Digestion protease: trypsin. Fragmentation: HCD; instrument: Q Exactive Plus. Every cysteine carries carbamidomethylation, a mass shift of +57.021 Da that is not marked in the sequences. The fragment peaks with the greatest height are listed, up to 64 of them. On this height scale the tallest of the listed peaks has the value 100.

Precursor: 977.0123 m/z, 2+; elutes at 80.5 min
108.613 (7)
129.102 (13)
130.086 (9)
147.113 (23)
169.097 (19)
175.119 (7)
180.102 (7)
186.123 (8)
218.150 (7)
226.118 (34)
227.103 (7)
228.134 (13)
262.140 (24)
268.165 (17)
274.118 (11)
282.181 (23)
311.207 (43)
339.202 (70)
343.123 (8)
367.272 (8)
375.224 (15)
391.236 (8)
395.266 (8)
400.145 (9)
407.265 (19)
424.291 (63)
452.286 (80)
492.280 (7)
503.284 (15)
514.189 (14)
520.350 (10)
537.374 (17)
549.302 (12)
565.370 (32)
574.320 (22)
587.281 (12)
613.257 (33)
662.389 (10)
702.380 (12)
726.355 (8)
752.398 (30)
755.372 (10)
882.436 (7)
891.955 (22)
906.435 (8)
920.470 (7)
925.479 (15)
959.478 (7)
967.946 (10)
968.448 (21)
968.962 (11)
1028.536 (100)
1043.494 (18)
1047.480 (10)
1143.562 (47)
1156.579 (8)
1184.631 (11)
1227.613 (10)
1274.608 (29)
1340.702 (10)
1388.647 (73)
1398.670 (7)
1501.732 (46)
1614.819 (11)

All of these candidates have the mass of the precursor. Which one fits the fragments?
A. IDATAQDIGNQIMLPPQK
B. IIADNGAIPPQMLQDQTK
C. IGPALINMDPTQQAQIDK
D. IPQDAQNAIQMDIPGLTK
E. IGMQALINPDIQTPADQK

C, sequence IGPALINMDPTQQAQIDK.

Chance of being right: 99%
Peak identities:
1028.54 → y9
452.29 → b5
1388.65 → y12
339.20 → b4
424.29 → a5
1143.56 → y10
1501.73 → y13
311.21 → a4
226.12 → GPA internal
565.37 → b6
1274.61 → y11
262.14 → y2
282.18 → PAL internal
147.11 → y1
891.96 → y16^2+
574.32 → y5
169.10 → PA internal
537.37 → a6
268.17 → b3
925.48 → b9
503.28 → y4
375.22 → y3
228.13 → IN internal
129.10 → y1-18
702.38 → y6
1614.82 → y14
662.39 → b7-17
130.09 → y1-17
395.27 → PALI internal
920.47 → y17^2+